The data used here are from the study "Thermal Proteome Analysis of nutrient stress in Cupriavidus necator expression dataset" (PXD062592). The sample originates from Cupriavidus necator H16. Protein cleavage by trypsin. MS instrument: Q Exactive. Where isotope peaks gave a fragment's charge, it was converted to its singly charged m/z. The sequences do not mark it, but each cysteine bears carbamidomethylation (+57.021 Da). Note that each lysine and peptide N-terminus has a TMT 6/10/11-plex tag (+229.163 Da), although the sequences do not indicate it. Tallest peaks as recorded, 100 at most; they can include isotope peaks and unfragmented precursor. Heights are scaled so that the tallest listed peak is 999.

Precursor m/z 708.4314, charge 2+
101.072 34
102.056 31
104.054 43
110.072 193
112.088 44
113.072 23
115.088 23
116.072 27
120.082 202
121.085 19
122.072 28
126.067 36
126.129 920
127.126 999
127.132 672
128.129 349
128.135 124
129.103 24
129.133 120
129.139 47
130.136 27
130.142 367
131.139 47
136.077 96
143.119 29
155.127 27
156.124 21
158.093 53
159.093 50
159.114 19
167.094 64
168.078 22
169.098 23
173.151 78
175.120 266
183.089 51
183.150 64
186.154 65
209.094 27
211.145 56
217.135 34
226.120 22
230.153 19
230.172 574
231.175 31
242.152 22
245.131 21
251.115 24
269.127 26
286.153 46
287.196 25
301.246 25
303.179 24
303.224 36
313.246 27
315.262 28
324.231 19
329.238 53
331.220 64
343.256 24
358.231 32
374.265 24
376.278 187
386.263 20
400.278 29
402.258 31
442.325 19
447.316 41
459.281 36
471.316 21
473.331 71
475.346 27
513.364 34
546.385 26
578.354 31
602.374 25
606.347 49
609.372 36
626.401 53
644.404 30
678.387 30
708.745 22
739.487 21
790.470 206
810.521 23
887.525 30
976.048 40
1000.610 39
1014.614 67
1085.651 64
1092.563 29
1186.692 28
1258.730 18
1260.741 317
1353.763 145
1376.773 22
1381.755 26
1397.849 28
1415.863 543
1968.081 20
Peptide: TAGFALPIIQR
Probability correct: 99%
Also possible: -
Precursor mass error: -1.2 ppm; Explained intensity: 70%; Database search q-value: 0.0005; Protein: DEAD-box ATP-dependent RNA helicase RhpA (rhlE2, Q0K875); Residues: 89-99; Taxon: Cupriavidus necator; Order taken from the database: none
Assignments:
immonium Q 101.07
immonium R-NH3 112.09
immonium F 120.08
immonium F iso1 121.09
tag reporter 126.13
tag reporter 127.13
tag reporter 127.13
tag reporter 128.13
tag reporter 128.14
tag reporter 129.13
tag reporter 129.14
tag reporter 130.14
tag reporter 130.14
tag reporter 131.14
y1-NH3 158.09
y1 175.12
intact tag 230.17
intact tag iso1 231.18
y2-NH3 286.15
y2 303.18
a1 303.22
internal LPI 324.23
b1 331.22
a2 374.27
b2 402.26
b3 459.28
a4 578.35
b4 606.35
y5-NH3 609.37
y5 626.40
y6 739.49
b6 790.47
y7 810.52
b7 887.53
b8 1000.61
y9 1014.61
y10 1085.65
precursor 1415.86